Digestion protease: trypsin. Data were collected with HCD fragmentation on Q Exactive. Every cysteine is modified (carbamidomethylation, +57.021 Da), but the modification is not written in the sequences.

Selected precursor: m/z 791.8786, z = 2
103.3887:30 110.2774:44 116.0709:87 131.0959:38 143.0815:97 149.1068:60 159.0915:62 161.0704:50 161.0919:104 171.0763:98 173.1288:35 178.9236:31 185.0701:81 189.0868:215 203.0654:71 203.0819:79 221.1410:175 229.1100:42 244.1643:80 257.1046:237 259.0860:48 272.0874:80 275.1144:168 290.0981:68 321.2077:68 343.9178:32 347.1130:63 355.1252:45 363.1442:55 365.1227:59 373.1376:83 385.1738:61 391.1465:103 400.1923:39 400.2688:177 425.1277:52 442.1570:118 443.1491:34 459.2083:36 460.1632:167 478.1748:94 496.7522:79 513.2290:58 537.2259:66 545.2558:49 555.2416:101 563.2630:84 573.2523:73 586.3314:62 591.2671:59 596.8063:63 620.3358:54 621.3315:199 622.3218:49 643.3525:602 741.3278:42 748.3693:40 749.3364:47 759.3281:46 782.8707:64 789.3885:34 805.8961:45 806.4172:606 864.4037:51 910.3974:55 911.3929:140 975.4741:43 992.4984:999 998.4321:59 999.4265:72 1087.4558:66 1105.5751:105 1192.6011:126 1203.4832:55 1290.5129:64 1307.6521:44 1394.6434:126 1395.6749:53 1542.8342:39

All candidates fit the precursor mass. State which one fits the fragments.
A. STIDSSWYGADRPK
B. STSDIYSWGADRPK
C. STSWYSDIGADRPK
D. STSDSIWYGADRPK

D fits best.

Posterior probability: 0.99
Fragment annotation:
ion	m/z
y2	244.1643
y3	400.2688
y5	586.3314
y6	643.3525
y7	806.4172
y8	992.4984
y8^2	496.7522
y9	1105.5751
y10	1192.6011
y10^2	596.8063
y11	1307.6521
y12	1394.6434
y13^2	748.3693
b2	189.0868
b4	391.1465
b5	478.1748
b6	591.2671
y7-NH3	789.3885
y8-NH3	975.4741
b2-H2O	171.0763
b4-H2O	373.1376
b5-H2O	460.1632
b6-H2O	573.2523
b7-H2O	759.3281
a2	161.0919
precursor-H2O^2	782.8707
int SD	203.0654
int SDS-H2O	272.0874
int SDS	290.0981
int GADR	400.1923
W immonium	159.0915